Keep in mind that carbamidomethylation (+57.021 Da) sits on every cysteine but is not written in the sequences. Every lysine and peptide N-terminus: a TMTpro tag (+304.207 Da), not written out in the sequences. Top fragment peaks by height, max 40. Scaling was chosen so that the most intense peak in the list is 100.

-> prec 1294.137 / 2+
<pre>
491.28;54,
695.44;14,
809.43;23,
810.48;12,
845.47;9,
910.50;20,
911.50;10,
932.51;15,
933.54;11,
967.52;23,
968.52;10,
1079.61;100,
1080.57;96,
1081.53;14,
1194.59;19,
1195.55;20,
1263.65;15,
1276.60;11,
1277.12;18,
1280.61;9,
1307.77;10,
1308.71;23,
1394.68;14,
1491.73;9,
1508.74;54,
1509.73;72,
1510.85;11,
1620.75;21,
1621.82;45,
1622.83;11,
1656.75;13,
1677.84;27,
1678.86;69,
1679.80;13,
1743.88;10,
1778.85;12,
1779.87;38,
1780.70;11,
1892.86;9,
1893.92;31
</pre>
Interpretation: ADGFNTGPSELDFSWEILER [near certain]
Mods: only the fixed ones | Molecular formula: C110[13C]7H172N26[15N]2O38 | Intensity explained: 48% | Backbone bonds with an ion: 10 of 19 | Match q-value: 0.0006 | Taxon: Streptomyces formicae | Observed mass: 2586.259 Da | Peptide ends: one end was not made by the enzyme | Residues the ladder does not order: A1-D2, G3-F4, P8-E10, W15-R20
Peak identities: 1079.61: y8; 491.28: b2; 1508.74: b12; 1677.84: y14; 809.43: b5; 967.52: b7; 1620.75: y13; 910.50: b6; 1194.59: y9; 932.51: y7; 1263.65: b10-NH3; 695.44: b4; 1778.85: y15; 810.48: b5 M+1; 933.54: y7 M+1; 1307.77: y10; 968.52: b7 M+1; 911.50: b6 M+1; 1280.61: b10; 1892.86: y16; 845.47: y6; 1491.73: b12-NH3

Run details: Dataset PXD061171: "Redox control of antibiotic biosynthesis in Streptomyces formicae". Material from Streptomyces formicae was analysed. Sample conditions: material: whole-cell biomass; medium: SFM agar; time: 5 days growth. Proteins were proteolysed with trypsin. Fragment spectra were generated by CID and measured on Orbitrap Eclipse. Low-resolution MS/MS; allow 0.5 m/z on fragment masses.